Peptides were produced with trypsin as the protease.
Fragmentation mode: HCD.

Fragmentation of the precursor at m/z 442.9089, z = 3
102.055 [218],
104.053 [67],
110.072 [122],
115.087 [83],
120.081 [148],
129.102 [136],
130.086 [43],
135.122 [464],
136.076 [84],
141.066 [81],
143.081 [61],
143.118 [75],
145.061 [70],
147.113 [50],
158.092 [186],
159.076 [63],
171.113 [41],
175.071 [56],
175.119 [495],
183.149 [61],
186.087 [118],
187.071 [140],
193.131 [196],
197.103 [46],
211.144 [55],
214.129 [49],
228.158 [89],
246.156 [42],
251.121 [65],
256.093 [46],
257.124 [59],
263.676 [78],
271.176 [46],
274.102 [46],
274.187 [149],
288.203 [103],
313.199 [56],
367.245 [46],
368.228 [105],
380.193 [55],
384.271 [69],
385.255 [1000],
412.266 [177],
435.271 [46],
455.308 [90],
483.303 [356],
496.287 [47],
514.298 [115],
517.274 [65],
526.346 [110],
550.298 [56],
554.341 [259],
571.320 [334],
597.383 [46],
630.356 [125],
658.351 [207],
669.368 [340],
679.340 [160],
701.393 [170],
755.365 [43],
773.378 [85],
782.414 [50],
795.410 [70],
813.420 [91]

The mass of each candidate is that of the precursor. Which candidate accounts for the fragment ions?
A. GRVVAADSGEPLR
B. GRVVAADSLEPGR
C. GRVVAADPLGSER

A = GRVVAADSGEPLR.

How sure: firm
Fragment assignments:
102.055: imm(E)
115.087: int(AA-CO)
143.081: int(AA)
143.118: int(VA-CO)
145.061: int(SG)
158.092: y1-NH3
159.076: int(AD-CO)
171.113: int(VA)
175.119: y1
183.149: int(PL-CO)
187.071: int(AD)
193.131: y3^2
197.103: b2-NH3
211.144: int(PL)
214.129: b2
256.093: int(ADS-H2O)
271.176: y2-NH3
274.102: int(ADS)
288.203: y2
313.199: b3
367.245: y3-H2O
368.228: y3-NH3
384.271: a4
385.255: y3
412.266: b4
455.308: a5
483.303: b5
496.287: y4-H2O
514.298: y4
526.346: a6
554.341: b6
571.320: y5
658.351: y6
669.368: b7
755.365: y7-H2O
773.378: y7
795.410: b9-H2O
813.420: b9